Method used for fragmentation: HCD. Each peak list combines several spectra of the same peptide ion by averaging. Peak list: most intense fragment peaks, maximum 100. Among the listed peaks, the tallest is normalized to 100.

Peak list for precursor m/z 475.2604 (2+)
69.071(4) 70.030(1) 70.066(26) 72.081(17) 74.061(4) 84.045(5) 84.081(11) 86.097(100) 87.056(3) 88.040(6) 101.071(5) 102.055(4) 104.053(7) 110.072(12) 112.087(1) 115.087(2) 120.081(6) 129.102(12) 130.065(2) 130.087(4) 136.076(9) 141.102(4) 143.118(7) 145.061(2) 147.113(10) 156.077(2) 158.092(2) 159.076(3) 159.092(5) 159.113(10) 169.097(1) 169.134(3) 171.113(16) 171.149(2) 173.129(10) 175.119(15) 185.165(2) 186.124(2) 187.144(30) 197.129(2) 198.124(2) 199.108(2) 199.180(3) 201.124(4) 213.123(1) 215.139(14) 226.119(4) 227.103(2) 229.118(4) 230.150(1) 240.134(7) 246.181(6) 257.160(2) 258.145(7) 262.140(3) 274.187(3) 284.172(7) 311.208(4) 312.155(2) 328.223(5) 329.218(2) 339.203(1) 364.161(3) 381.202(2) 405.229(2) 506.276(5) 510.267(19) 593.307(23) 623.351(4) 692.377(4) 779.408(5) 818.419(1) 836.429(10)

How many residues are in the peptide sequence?
A total of 9 residues.

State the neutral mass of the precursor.
A neutral mass of 948.506 Da follows from (m/z − 1.00728) × 2.

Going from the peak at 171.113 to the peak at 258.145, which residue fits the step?
The gap amounts to 87.032; the matching residue is serine (S) at residue mass 87.032.

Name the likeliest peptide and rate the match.
IGSVSTMVR - 99%

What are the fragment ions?
72.081,imm(V)
74.061,imm(T)
86.097,imm(L/I)
104.053,imm(M)
112.087,imm(R-NH3)
143.118,a2
145.061,GS internal
158.092,y1-NH3
171.113,b2
175.119,y1
230.150,a3
240.134,b3-H2O
257.160,y2-NH3
258.145,b3
274.187,y2
339.203,b4-H2O
381.202,y7-H2O^2
405.229,y3
506.276,y4
593.307,y5
692.377,y6
779.408,y7
818.419,y8-H2O
836.429,y8

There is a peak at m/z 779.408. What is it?
The signal at m/z 779.408 is annotated y7: the last 7 residues (SVSTMVR), charge 1+.